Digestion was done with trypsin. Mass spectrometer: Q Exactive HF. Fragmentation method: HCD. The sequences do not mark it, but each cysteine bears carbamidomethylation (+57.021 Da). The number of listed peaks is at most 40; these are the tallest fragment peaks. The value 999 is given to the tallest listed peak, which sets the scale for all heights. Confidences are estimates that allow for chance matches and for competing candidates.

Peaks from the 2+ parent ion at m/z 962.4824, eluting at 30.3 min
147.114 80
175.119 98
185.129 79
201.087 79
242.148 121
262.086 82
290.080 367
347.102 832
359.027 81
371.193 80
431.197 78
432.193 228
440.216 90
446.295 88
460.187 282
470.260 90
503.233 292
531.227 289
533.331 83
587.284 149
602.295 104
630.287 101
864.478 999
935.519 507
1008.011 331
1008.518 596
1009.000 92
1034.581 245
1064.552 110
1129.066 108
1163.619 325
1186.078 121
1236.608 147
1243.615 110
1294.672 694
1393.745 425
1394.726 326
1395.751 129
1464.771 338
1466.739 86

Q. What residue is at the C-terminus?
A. K, lysine.

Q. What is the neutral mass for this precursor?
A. Using (m/z − 1.00728) × 2, the mass is 1922.950 Da.

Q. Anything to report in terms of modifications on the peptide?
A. No.

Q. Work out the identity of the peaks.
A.
- 147.11: y1 +K
- 446.30: y4 +SVL
- 533.33: y5 +S
- 864.48: y8 +PSF
- 935.52: y9 +A
- 1034.58: y10 +V
- 1163.62: y11 +E
- 1294.67: y12 +M
- 1393.75: y13 +V
- 1464.77: y14 +A
- 290.08: b2 +CE
- 347.10: b3 +G
- 460.19: b4 +L
- 531.23: b5 +A
- 630.29: b6 +V
- 262.09: a2
- 432.19: a4
- 602.30: a6
- 185.13: int LA
- 242.15: int GLA
- 371.19: int EGLA
- 431.20: int AVME

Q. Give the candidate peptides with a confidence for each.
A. CEGLAVMEVAPSFSSVLK
Chance of being right: 99%

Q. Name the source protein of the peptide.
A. Isoform 2 of Myosin light chain kinase, smooth muscle (MYLK, Q15746-2), residues 435 to 452.

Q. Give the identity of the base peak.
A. The identity of the m/z 864.478 peak is y8: the last 8 residues (PSFSSVLK), charge 1+.